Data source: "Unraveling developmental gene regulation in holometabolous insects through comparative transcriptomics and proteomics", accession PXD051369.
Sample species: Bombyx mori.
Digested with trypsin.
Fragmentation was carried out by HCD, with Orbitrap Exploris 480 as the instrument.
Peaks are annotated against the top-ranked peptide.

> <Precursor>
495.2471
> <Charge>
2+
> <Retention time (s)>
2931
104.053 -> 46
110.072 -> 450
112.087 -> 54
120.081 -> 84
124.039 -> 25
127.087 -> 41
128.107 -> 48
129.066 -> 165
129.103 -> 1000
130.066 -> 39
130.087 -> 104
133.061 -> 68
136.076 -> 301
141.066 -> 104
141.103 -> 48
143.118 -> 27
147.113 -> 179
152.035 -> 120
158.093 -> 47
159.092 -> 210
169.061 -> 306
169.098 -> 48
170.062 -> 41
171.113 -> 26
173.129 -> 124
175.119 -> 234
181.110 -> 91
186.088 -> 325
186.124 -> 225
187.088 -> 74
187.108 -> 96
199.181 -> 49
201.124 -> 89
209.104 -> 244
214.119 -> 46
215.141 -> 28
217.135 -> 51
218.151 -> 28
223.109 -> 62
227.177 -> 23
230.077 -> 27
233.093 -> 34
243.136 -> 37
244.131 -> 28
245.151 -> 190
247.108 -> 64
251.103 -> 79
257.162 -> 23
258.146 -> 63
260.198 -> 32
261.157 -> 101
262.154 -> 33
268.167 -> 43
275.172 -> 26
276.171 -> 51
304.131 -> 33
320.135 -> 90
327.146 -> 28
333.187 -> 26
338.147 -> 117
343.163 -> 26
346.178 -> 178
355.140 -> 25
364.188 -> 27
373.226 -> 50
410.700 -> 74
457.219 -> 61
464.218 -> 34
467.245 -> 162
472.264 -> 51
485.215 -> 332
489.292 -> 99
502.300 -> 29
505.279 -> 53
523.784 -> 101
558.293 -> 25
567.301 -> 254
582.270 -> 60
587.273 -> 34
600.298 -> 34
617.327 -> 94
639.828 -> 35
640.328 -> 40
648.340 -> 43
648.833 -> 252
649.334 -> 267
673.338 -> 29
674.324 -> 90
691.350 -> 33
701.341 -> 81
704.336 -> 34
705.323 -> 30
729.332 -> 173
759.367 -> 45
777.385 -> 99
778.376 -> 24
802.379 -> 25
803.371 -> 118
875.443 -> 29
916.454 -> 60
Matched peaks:
| m/z | ion |
|---|---|
| 110.072 | H immonium |
| 120.081 | F immonium |
| 133.061 | y1 |
| 181.110 | a2 |
| 209.104 | b2 |
| 244.131 | y2-NH3 |
| 261.157 | y2 |
| 320.135 | b3-H2O |
| 338.147 | b3 |
| 457.219 | a4 |
| 485.215 | b4 |
| 505.279 | y4 |
| 582.270 | b5 |
| 701.341 | a6 |
| 729.332 | b6 |
Rank 1: HAEFPFKN (0.99)
Modifications: none
Elemental formula: C47H64N12O12
Precursor mass error: +3.0 ppm
Explained intensity: 21%
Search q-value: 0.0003
Order taken from the database: H1-A2